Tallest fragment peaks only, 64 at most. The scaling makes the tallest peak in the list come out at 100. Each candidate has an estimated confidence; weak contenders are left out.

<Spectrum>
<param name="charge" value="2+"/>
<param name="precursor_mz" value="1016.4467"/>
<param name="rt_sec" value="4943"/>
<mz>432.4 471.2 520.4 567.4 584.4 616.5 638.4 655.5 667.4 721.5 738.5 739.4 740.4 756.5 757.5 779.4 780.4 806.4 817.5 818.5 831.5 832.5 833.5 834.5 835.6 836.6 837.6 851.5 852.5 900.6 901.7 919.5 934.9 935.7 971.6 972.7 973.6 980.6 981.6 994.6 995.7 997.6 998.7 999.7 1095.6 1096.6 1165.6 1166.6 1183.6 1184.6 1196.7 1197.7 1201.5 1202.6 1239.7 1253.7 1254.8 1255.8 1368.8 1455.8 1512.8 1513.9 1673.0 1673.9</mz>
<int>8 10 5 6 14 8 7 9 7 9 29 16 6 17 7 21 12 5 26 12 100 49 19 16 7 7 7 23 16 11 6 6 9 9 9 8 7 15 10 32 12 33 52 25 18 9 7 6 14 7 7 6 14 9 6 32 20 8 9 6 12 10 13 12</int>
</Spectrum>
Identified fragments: [(831.5, "y(7)"), (994.6, "y(8)"), (1095.6, "y(9)"), (1196.7, "y(10)"), (1253.7, "y(11)"), (1368.8, "y(12)"), (1455.8, "y(13)"), (1512.8, "y(14)"), (934.9, "y(17)++"), (520.4, "b(4)"), (779.4, "b(7)"), (836.6, "b(8)"), (1201.5, "b(11)"), (919.5, "b(9)-H2O"), (1183.6, "b(11)-H2O"), (780.4, "b(7) M+1"), (832.5, "y(7) M+1"), (995.7, "y(8) M+1"), (1096.6, "y(9) M+1"), (1184.6, "b(11)-H2O M+1"), (1197.7, "y(10) M+1"), (1202.6, "b(11) M+1"), (1254.8, "y(11) M+1"), (1513.9, "y(14) M+1")]
Putative IDs:
1. YPVC(+57.02)GSDGTTYPSGC(+71.04)QLR | likely

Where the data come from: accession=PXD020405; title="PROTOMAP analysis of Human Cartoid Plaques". The sample was prepared from Homo sapiens. Experimental condition: material: carotid atherosclerotic plaque tissue; clinical group: carotid atherosclerosis; method: SDS-PAGE in-gel tryptic digest, label-free LC-MS/MS; fraction: gel band 15. Digestion of the proteins employed trypsin. Fragment ions were generated by CID. The fragment scans are low resolution (about ±0.5 m/z).